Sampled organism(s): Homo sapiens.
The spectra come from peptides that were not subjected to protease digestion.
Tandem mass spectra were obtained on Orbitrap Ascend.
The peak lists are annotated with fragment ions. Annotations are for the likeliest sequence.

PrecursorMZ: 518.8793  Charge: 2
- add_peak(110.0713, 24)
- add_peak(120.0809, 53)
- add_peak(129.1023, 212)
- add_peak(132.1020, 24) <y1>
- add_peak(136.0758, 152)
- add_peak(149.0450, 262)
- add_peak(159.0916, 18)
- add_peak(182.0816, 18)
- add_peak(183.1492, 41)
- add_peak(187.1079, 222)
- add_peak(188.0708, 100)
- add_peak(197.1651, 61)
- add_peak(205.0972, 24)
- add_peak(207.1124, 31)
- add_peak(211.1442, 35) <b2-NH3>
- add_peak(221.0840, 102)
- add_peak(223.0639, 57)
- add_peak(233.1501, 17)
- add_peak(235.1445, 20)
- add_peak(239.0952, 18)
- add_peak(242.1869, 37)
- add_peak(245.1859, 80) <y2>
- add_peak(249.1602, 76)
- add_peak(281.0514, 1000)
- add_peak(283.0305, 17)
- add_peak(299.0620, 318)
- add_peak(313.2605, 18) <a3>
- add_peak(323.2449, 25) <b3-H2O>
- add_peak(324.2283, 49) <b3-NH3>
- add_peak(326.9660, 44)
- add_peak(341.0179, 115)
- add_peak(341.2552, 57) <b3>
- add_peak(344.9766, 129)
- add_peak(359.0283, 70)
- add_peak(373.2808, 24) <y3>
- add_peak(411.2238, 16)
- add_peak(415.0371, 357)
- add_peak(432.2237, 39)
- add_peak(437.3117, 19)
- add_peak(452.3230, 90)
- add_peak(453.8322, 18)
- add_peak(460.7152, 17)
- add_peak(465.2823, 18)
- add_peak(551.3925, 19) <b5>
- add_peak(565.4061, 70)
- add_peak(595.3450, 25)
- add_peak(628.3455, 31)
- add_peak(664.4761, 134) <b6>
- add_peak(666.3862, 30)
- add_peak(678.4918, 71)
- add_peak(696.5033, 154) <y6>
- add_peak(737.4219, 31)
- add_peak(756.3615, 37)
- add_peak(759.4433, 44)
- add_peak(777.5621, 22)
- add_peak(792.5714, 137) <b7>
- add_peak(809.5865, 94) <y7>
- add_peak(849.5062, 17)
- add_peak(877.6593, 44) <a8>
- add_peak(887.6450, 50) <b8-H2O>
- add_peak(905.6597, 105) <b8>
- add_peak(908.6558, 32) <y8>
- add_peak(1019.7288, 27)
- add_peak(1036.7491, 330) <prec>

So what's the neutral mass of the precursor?
Taking the proton mass 1.00728 off the m/z and then multiplying by 2 gives 1035.744 Da.

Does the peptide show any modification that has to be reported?
No, none.

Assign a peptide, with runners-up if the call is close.
KVLPLLKII, probability 99%

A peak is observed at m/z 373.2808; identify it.
The ion at m/z 373.2808 is y3, corresponding to the last 3 residues (KII), charge 1+.